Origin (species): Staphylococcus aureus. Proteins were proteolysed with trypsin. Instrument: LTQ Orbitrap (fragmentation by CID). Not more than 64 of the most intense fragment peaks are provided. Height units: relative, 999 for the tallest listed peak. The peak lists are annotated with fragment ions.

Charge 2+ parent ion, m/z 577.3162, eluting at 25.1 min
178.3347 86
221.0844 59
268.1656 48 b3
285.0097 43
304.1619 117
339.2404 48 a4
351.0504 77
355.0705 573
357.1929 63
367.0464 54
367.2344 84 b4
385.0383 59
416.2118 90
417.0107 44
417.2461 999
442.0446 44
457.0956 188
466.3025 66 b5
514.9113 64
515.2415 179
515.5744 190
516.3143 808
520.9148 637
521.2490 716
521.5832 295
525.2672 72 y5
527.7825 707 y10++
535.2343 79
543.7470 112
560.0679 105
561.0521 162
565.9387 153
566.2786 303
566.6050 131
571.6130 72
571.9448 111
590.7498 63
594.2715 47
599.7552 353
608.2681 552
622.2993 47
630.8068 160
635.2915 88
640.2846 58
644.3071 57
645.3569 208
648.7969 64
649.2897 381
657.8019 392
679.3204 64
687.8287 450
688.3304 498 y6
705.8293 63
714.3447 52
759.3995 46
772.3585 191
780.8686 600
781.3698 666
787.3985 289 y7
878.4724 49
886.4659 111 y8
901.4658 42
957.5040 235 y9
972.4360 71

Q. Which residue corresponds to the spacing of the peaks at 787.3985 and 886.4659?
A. A difference of 99.0674 is observed; it matches valine (V), residue mass 99.0684.

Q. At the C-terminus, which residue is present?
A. The residue is lysine (K).

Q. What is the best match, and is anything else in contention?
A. VPAVVYGYGTK (99%)

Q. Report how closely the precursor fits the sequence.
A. Against the calculated m/z of 577.3162, the error is -0.1 ppm.

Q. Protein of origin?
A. Large ribosomal subunit protein bL25 (rplY, Q99WA2), residues 27 to 37.